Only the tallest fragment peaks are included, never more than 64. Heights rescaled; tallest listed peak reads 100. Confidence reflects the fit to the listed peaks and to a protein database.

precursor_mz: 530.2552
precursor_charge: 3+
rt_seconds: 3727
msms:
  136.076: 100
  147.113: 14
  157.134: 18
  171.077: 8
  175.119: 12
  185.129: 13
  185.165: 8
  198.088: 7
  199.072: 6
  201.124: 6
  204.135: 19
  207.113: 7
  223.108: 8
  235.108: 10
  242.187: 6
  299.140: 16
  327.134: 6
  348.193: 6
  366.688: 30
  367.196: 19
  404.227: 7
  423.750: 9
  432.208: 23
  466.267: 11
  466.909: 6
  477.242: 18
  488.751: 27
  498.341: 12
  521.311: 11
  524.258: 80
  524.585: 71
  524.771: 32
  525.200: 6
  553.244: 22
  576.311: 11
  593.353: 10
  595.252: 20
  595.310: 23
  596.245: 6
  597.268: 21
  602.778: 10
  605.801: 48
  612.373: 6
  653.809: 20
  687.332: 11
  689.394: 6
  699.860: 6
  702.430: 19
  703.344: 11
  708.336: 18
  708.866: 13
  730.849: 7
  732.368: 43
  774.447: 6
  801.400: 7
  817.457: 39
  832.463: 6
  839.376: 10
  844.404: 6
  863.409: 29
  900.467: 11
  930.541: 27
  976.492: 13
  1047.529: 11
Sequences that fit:
1. QSYYALMHEVYGK	0.99
Molecular formula: C73H105N17O21S | Error: +2.9 ppm | Explained intensity: 53% | Source protein: Small ribosomal subunit protein uS9m (Mrps9, G3H5N7) | Organism: Cricetulus griseus | Residues the ladder does not order: none
Explained peaks:
mz,ion
147.113,y1
204.135,y2
367.196,y3
466.267,y4
595.310,y5
732.368,y6
366.688,y6++
863.409,y7
432.208,y7++
976.492,y8
488.751,y8++
1047.529,y9
605.801,y10++
687.332,y11++
730.849,y12++
198.088,b2-H2O
199.072,b2-NH3
525.200,b4-NH3
595.252,b5-H2O
708.336,b6-H2O
839.376,b7-H2O
553.244,b9-H2O++
602.778,b10-H2O++
157.134,AL-CO internal
185.129,AL internal
207.113,YA-CO internal
235.108,YA internal
299.140,YY-CO internal
327.134,YY internal
348.193,YAL internal
136.076,imm Y
Another precursor seems to contribute: KLDGFPLLR/2 at m/z 529.82, with y1 175.119, b2 242.187, y4 498.341, y6 702.430, y7 817.457, y8 930.541

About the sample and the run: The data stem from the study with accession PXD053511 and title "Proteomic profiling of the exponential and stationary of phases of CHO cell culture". The specimen is from Cricetulus griseus. Protein cleavage by trypsin. Spectra were recorded on Orbitrap Eclipse using HCD fragmentation.